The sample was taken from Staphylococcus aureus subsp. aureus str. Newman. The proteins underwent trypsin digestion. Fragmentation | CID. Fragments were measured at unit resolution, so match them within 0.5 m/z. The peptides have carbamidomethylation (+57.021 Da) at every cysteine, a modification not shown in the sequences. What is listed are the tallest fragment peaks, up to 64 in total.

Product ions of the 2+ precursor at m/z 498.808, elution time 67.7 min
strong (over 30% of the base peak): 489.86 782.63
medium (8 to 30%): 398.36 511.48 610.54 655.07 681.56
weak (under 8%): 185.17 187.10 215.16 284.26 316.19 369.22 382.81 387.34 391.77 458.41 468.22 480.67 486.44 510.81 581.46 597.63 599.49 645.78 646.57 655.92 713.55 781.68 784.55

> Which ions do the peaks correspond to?
284.26 y2+ +VR(+10.01); 398.36 y3+ +N; 511.48 y4+ +L; 610.54 y5+ +V; 681.56 y6+ +A; 782.63 y7+ +T; 391.77 y7++; 215.16 b2+ +TL; 316.19 b3+ +T; 387.34 b4+ +A; 486.44 b5+ +V; 599.49 b6+ +L; 713.55 b7+ +N; 382.81 y7-H2O++; 369.22 b4-H2O+; 581.46 b6-H2O+; 187.10 a2+; 784.55 a8+; 489.86 p-H2O++

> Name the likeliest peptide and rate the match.
TLTAVLNVR(+10.01), probability 0.99

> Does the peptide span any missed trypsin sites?
Missed sites: 0.